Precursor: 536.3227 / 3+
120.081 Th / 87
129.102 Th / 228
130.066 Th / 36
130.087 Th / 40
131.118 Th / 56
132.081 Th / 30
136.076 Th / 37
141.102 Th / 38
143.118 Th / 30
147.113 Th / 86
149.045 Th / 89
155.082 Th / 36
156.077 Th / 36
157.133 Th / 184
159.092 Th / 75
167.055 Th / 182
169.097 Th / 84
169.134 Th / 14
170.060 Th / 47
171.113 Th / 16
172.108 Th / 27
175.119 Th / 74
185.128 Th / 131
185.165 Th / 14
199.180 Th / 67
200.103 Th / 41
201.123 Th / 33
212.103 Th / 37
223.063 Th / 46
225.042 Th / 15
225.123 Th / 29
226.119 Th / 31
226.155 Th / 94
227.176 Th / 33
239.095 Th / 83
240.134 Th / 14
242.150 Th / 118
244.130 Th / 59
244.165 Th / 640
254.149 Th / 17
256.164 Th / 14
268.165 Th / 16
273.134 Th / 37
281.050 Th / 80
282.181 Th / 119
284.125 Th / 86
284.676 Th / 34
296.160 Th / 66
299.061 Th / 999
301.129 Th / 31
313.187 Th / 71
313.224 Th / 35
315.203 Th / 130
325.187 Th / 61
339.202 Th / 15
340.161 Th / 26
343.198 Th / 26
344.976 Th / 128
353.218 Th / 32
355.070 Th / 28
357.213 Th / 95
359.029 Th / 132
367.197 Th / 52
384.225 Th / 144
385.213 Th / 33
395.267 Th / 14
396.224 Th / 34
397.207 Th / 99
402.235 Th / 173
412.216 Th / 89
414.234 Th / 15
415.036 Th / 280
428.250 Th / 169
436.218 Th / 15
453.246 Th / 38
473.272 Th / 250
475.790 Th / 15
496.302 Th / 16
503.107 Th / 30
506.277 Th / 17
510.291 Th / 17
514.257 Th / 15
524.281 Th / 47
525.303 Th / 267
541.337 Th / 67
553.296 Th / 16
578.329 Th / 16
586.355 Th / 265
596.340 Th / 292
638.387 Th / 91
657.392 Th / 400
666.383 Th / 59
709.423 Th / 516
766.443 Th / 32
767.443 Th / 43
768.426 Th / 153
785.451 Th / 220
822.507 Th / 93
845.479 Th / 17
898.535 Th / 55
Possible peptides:
1. AIKDPALLQALASAPK 99%
Formula: C73H127N19O21
Calculated monoisotopic mass: 1605.9454 Da
Intensity explained: 61%
Backbone bonds with an ion: 14 of 15
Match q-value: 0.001
Neutral mass: 1605.946 Da
Order not fixed by the main ion series: A1-I2
Explained peaks: 129.102 is y1-H2O, 130.087 is y1-NH3, 141.102 is PA-CO internal, 147.113 is y1, 157.133 is a2, 169.097 is PA internal, 172.108 is QA-CO internal, 185.128 is b2, 199.180 is LL-CO internal, 200.103 is QA internal, 226.155 is y2-H2O, 227.176 is LL internal, 242.150 is LQ internal, 244.130 is KD internal, 244.165 is y2, 254.149 is b5-H2O 2+, 256.164 is ALA internal, 282.181 is PAL internal, 284.125 is DPA internal, 284.676 is y6-H2O 2+, 313.187 is LQA internal, 313.224 is b3, 315.203 is y3, 343.198 is ALAS internal, 357.213 is IKD internal, 384.225 is y4-H2O, 395.267 is PALL internal, 397.207 is DPAL internal, 402.235 is y4, 412.216 is KDPA internal, 428.250 is b4, 473.272 is y5, 475.790 is b9 2+, 525.303 is b5, 578.329 is b6-H2O, 586.355 is y6, 596.340 is b6, 657.392 is y7, 709.423 is b7, 767.443 is y8-H2O, 768.426 is y8-NH3, 785.451 is y8, 822.507 is b8, 898.535 is y9

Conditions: Digestion enzyme: trypsin. The experiment used Q Exactive as its mass spectrometer.